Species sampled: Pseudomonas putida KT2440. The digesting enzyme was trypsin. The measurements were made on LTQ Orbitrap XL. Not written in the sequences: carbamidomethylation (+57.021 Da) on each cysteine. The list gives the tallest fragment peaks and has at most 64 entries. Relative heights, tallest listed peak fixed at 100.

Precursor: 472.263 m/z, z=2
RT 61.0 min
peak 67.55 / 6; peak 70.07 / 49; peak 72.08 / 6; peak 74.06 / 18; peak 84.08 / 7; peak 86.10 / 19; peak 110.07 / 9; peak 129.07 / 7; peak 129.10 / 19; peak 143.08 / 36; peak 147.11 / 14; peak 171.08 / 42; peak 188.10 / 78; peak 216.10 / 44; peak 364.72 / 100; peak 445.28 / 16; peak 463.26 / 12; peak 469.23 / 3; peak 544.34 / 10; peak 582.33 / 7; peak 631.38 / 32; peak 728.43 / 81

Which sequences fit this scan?
* NTPSVANIK	99%

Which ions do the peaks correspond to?
ion	m/z
immonium P	70.07
immonium V	72.08
immonium T	74.06
immonium K-NH3	84.08
immonium L/I	86.10
y1-H2O	129.10
y1	147.11
a2	188.10
b2	216.10
y7++	364.72
y4	445.28
parent-H2O++	463.26
y5	544.34
internal PSVANI	582.33
y6	631.38
y7	728.43

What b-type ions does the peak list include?
b2.

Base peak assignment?
The signal at m/z 364.72 corresponds to y7++, namely the last 7 residues (PSVANIK), charge 2+.

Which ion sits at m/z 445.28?
The annotation at m/z 445.28 is y4, which stands for the last 4 residues (ANIK), charge 1+.

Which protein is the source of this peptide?
Replicative DNA helicase (dnaB, Q88DF2), residues 105 to 113.